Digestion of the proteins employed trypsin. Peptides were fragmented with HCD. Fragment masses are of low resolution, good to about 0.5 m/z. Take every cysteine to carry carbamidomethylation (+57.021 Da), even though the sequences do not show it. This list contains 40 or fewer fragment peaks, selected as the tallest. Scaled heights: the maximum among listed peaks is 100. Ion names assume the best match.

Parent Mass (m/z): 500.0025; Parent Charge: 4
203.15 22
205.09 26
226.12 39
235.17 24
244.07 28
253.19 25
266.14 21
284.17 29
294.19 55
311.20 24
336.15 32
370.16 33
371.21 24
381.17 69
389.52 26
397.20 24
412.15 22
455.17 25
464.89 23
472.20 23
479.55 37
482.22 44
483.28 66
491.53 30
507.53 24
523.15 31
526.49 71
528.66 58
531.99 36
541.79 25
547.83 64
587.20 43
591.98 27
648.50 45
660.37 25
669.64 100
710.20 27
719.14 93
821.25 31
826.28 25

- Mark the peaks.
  [(669.64, "y10(2+)"), (719.14, "y11(2+)"), (381.17, "y3"), (547.83, "y13(3+)"), (226.12, "b2-18"), (531.99, "y8(2+)"), (821.25, "y13(2+)"), (284.17, "y2"), (244.07, "b2"), (660.37, "b6"), (397.20, "b4-17"), (266.14, "y2-18")]

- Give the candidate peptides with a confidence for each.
  ENIGM(ox)VFQHFHLFPHK (99%)

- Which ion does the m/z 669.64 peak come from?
  The peak at m/z 669.64 is y10(2+): the last 10 residues (FQHFHLFPHK), charge 2+.

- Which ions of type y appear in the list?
  y2, y3, y8, y10, y11 and y13.